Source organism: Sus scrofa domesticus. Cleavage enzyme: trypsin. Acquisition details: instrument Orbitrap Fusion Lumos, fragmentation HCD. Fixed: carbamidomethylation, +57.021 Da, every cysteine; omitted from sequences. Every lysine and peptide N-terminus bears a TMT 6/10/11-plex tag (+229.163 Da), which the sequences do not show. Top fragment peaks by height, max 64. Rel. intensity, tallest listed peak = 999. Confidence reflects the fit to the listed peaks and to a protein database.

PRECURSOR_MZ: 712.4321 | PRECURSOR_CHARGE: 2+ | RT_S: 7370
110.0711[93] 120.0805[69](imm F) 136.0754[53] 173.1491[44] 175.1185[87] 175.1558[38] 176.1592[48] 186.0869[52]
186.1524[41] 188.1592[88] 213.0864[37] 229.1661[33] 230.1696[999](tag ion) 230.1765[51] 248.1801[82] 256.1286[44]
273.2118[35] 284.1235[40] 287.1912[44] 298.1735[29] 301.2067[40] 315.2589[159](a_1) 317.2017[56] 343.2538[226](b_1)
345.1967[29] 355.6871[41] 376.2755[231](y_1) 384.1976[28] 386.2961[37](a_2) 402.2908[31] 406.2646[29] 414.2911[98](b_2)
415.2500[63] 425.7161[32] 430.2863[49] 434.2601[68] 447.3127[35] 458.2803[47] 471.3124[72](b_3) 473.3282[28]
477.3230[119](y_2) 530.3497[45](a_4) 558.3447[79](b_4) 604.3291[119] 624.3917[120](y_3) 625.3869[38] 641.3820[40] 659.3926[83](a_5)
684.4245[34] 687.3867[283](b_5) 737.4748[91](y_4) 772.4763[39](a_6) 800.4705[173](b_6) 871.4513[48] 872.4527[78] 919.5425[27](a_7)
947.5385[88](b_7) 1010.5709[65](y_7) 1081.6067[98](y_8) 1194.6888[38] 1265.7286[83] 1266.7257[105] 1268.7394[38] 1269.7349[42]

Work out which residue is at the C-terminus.
K, lysine.

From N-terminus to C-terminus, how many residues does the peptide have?
Residues: 9.

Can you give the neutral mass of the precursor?
1422.850 Da, i.e. (m/z − 1.00728) × 2.

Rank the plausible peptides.
LAGSELFTK, almost certain